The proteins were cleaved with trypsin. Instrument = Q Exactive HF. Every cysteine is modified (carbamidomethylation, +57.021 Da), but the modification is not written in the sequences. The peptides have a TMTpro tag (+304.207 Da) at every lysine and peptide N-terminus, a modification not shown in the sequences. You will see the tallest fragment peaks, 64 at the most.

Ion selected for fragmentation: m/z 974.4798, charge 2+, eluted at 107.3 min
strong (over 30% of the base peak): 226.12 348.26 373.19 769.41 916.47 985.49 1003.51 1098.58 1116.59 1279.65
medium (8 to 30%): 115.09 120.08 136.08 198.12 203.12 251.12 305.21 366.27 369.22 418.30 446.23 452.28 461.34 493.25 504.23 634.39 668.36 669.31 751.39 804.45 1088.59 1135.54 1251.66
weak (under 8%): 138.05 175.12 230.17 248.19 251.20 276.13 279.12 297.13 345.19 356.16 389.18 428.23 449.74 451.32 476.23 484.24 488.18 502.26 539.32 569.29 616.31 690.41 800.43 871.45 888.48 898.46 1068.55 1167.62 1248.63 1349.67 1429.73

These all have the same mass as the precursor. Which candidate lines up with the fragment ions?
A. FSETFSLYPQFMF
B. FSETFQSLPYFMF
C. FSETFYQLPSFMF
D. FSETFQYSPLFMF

The answer is A, FSETFSLYPQFMF. b and y ions matched: 10 for A, 6 for B, 6 for C and 6 for D.

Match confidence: 99%
What each peak is:
120.08 → imm F
136.08 → imm Y
198.12 → int. PQ-CO
226.12 → int. PQ
276.13 → int. QF
279.12 → y2-H2O
297.13 → y2
305.21 → tag ion
373.19 → int. PQF
389.18 → int. YPQ
452.28 → b1
504.23 → int. PQFM
539.32 → b2
668.36 → b3
669.31 → y5
751.39 → b4-H2O
769.41 → b4
888.48 → a5
898.46 → b5-H2O
916.47 → b5
985.49 → b6-H2O
1003.51 → b6
1088.59 → a7
1098.58 → b7-H2O
1116.59 → b7
1251.66 → a8
1279.65 → b8